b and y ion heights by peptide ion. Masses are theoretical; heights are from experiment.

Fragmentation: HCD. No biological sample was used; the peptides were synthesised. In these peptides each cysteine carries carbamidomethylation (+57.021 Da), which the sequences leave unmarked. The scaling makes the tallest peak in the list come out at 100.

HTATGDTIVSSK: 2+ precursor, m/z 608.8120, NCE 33
147.113 49 y1
234.145 49 y2
239.114 100 b2
310.151 9 b3
321.177 90 y3
399.193 5 b8^2
411.199 4 b4
420.245 49 y4
492.243 4 b10^2
533.329 6 y5
583.247 10 b6
634.377 25 y6
684.295 24 b7
749.404 4 y7
797.379 29 b8
806.425 17 y8
896.447 17 b9
907.473 33 y9
978.510 82 y10
983.479 8 b10
1070.511 7 b11
1079.558 64 y11

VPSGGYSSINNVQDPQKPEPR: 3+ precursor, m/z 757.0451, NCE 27
175.119 4 y1
197.128 21 b2
272.172 48 y2
284.160 8 b3
313.685 2 y5^2
341.182 4 b4
398.203 3 b5
426.240 43 y7^2
483.754 5 y8^2
498.267 29 y4
547.783 6 y9^2
561.267 7 b6
597.317 5 y10^2
626.362 6 y5
648.299 2 b7
654.339 5 y11^2
711.360 12 y12^2
735.331 4 b8
767.902 8 y13^2
811.418 17 y14^2
848.415 5 b9
851.473 33 y7
854.934 40 y15^2
936.466 15 y16^2
962.458 4 b10
964.977 19 y17^2
966.500 15 y8
993.487 34 y18^2
999.482 17 b19^2
1037.003 100 y19^2
1076.501 11 b11
1085.530 18 y20^2
1094.559 14 y9
1175.569 4 b12
1193.627 3 y10
1303.628 2 b13
1307.670 2 y11
1418.655 10 b14
1421.713 2 y12

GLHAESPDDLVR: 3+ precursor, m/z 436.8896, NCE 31
171.113 3 b2
175.119 28 y1
194.139 3 y3^2
251.653 1 y4^2
254.629 1 b5^2
274.187 59 y2
298.145 6 b6^2
308.172 36 b3
346.672 15 b7^2
357.693 54 y6^2
379.209 23 b4
387.271 54 y3
401.209 4 y7^2
404.185 4 b8^2
461.699 2 b9^2
502.298 100 y4
508.251 29 b5
595.283 78 b6
617.325 81 y5
714.378 19 y6
801.410 1 y7
807.363 5 b8
922.390 8 b9

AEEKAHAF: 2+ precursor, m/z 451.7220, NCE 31
166.086 90 y1
201.087 100 b2
237.123 61 y2
333.664 56 b6^2
351.682 11 y6^2
369.182 12 b7^2
374.182 64 y3
445.219 56 y4
529.262 12 b5
573.314 51 y5
666.321 48 b6
702.357 79 y6
831.400 27 y7

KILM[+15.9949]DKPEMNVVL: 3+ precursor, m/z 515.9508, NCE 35
132.102 100 y1
231.170 15 y2
242.186 33 b2
355.270 14 b3
486.265 10 b8^2
502.306 8 b4
551.785 17 b9^2
575.322 29 y5
608.807 33 b10^2
617.333 17 b5
658.341 37 b11^2
707.875 5 b12^2
745.428 5 b6

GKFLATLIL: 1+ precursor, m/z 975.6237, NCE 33
186.124 64 b2
333.192 54 b3
446.276 83 b4
517.313 68 b5
618.361 66 b6
731.445 100 b7
844.529 47 b8

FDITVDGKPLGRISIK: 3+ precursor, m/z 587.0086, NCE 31
147.113 16 y1
260.197 5 y2
263.103 48 b2
376.187 8 b3
442.290 12 y8^2
477.234 8 b4
506.337 2 y9^2
534.848 21 y10^2
592.362 36 y11^2
641.896 47 y12^2
673.436 3 y6
691.330 2 b6
692.420 100 y13^2
748.962 60 y14^2
750.414 3 b14^2
786.520 2 y7
806.475 36 y15^2
883.572 35 y8
1068.689 2 y10
1183.716 4 y11

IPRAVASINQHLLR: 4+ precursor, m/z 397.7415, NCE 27
175.119 4 y1
211.144 1 b2
219.645 1 b4^2
269.179 1 b5^2
269.677 5 y4^2
288.203 5 y2
304.698 1 b6^2
327.526 1 y8^3
333.706 1 y5^2
348.214 1 b7^2
367.245 1 b3
390.727 7 y6^2
401.287 10 y3
438.282 2 b4
447.269 4 y7^2
459.941 2 y12^3
461.777 1 b9^2
471.949 1 b13^3
490.785 6 y8^2
492.292 100 y13^3
526.304 3 y9^2
537.351 2 b5
538.346 15 y4
575.838 1 y10^2
594.336 2 b11^2
608.388 1 b6
611.357 1 y11^2
650.878 1 b12^2
666.405 6 y5
695.420 7 b7
780.448 9 y6
893.532 1 y7
922.547 1 b9
980.564 1 y8

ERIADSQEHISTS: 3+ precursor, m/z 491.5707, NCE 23
106.050 36 y1
207.098 19 y2
235.640 1 b4^2
286.151 2 b2
293.153 1 b5^2
294.130 2 y3
336.669 3 b6^2
399.235 2 b3
400.698 2 b7^2
401.190 1 y7^2
407.214 1 y4
444.707 2 y8^2
465.220 4 b8^2
470.272 4 b4
533.749 55 b9^2
544.273 3 y5
585.299 26 b5
590.291 67 b10^2
633.807 100 b11^2
672.331 7 b6
673.315 10 y6
684.331 63 b12^2
800.390 3 b7
801.374 3 y7
888.406 1 y8
929.432 6 b8
1066.491 3 b9

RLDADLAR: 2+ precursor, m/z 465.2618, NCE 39
175.119 71 y1
246.156 5 y2
270.192 4 b2
359.240 60 y3
385.219 31 b3
456.257 12 b4
474.267 5 y4
545.304 28 y5
571.283 100 b5
660.331 18 y6
684.367 23 b6
755.405 10 b7
773.415 18 y7

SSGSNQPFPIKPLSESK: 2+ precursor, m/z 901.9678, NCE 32
147.113 9 y1
175.071 4 b2
232.093 5 b3
234.145 34 y2
319.125 8 b4
363.187 5 y3
433.168 15 b5
450.219 23 y4
499.798 6 y9^2
561.226 26 b6
563.304 4 y5
573.332 1 y10^2
621.858 6 y11^2
658.279 3 b7
660.356 100 y6
685.888 1 y12^2
742.909 2 y13^2
786.425 2 y14^2
788.451 27 y7
805.348 9 b8
814.936 5 y15^2
858.452 1 y16^2
998.588 51 y9
1015.484 4 b10
1143.579 1 b11
1145.656 9 y10
1240.632 1 b12
1242.709 58 y11
1440.748 1 b14
1484.811 1 y13
1569.791 3 b15
1656.823 1 b16